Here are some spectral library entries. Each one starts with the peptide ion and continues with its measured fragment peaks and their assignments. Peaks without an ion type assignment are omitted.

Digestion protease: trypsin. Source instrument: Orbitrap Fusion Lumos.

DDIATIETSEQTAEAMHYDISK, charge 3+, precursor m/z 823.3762
129.102	23	y1-H2O
147.112	32	y1
231.061	49	b2
234.144	42	y2
344.143	100	b3
498.221	47	b5-H2O
625.311	29	y5
762.379	49	y6
893.418	29	y7
964.455	40	y8
1093.502	36	y9
1164.526	50	y10
1265.578	53	y11
1839.813	36	y16
Confidence: secure, 99%

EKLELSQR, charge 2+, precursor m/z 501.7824
175.119	13	y1
215.138	2	internal-LE-CO
216.098	2	internal-SQ
240.134	39	b2-H2O
243.133	5	internal-LE
258.144	5	b2
286.150	3	y2-NH3
303.177	3	y2
353.218	14	b3-H2O
371.228	11	b3
373.180	3	y3-NH3
390.209	24	y3
482.259	5	b4-H2O
486.266	2	y4-NH3
595.344	2	b5-H2O
614.321	8	y5-H2O
632.335	64	y5
728.400	3	y6-NH3
745.419	100	y6
856.485	2	y7-NH3
873.513	13	y7
Confidence: secure, 99%

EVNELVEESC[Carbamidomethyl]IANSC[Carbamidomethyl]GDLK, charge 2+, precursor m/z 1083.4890
102.054	7	a1
129.102	12	y1-H2O
147.113	12	y1
185.163	12	internal-LV-CO
201.123	23	a2
211.106	13	b2-H2O
213.160	14	internal-LV
216.098	11	internal-NE-CO
226.083	25	internal-NE-H2O
229.118	25	b2
244.092	100	internal-NE
260.196	24	y2
325.149	57	b3-H2O
326.139	10	b3-NH3
333.086	20	internal-C[Carbamidomethyl]GD
339.167	20	internal-NEL-H2O
343.161	41	b3
357.174	59	internal-NEL
420.120	14	internal-SC[Carbamidomethyl]GD
432.245	20	y4
454.193	52	b4-H2O
456.245	21	internal-VNEL
472.201	56	b4
557.295	20	a5
568.262	17	b5-NH3
585.289	32	b5
592.279	41	y5
666.344	11	b6-H2O
679.311	64	y6
776.325	11	y7-NH3
793.352	86	y7
864.383	69	y8
1137.505	21	y10
1224.526	48	y11
1353.572	23	y12
1465.610	11	y13-NH3
1482.611	36	y13
1581.682	31	y14
Confidence: secure, 99%